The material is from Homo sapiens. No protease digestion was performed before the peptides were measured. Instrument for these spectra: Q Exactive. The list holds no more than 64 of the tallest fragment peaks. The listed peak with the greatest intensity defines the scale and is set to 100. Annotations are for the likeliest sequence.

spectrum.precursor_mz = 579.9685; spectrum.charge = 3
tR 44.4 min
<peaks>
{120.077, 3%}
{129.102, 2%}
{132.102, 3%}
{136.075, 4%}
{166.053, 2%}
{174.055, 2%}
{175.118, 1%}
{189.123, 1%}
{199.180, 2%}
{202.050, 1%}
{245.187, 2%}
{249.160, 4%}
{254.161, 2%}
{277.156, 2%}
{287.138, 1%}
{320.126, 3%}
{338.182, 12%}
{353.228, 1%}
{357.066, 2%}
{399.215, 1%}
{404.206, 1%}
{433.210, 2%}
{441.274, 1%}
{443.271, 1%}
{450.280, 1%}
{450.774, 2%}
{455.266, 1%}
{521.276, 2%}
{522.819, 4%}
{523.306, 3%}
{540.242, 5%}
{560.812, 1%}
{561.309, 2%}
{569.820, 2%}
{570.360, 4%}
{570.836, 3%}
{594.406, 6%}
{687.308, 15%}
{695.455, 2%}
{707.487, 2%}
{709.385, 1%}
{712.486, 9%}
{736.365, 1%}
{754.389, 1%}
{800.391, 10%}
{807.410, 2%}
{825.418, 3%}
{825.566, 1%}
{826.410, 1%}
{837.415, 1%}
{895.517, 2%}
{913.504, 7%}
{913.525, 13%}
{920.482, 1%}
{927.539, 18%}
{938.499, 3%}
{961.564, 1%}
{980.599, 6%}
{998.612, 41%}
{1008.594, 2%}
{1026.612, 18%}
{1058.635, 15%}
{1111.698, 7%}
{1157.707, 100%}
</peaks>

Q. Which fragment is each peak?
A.
* 175.118 = y1
* 338.182 = y2
* 540.242 = y4
* 687.308 = y5
* 800.391 = y6
* 277.156 = b2
* 754.389 = b6
* 825.418 = b7
* 938.499 = b8
* 736.365 = b6-H2O
* 807.410 = b7-H2O
* 404.206 = b7-H2O^2
* 920.482 = b8-H2O
* 249.160 = a2
* 136.075 = Imm-Y

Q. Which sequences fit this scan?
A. YITKM(ox)TAIIFSDYR [very strong]

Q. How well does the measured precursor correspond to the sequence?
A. With a calculated m/z of 579.9675, the error comes to +1.7 ppm.